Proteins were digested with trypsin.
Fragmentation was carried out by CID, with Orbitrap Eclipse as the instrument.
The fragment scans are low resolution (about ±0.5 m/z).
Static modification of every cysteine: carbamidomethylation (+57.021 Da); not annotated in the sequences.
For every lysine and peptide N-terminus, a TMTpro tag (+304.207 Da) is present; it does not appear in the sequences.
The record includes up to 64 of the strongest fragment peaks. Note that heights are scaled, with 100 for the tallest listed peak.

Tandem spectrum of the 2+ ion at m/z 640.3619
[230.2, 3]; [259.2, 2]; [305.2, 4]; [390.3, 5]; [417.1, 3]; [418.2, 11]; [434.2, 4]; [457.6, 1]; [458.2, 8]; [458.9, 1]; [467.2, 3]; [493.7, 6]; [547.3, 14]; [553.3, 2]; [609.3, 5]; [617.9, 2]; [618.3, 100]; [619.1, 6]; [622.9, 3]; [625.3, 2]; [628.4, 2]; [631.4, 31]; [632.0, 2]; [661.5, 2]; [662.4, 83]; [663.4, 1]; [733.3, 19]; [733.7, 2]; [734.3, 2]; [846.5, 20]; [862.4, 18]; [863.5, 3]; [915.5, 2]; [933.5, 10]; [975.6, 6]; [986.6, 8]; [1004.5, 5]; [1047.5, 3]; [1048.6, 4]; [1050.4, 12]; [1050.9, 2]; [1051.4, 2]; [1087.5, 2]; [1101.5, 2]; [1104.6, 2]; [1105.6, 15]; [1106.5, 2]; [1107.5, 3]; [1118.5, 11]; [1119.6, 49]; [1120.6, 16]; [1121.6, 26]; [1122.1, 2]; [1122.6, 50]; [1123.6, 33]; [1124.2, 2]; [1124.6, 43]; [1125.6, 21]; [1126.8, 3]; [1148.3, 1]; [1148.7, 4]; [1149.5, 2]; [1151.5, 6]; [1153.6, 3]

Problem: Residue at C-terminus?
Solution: R = arginine.

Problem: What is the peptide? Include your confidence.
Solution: LEDAISATR
Reliability: 0.99

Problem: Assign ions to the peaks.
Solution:
434.2 → y4
618.3 → y6
733.3 → y7
862.4 → y8
418.2 → b1
662.4 → b3
846.5 → b5
933.5 → b6
1004.5 → b7
1105.6 → b8
417.1 → y4-NH3
915.5 → b6-H2O
986.6 → b7-H2O
390.3 → a1
547.3 → y5 or b2
631.4 → precursor-H2O++
619.1 → y6 iso1
663.4 → b3 iso1
863.5 → y8 iso1
1106.5 → b8 iso1

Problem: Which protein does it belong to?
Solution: Chaperonin GroEL (groEL, A0A291QDT9), residues 396 to 404; the same sequence is also encoded elsewhere (other genes: 1).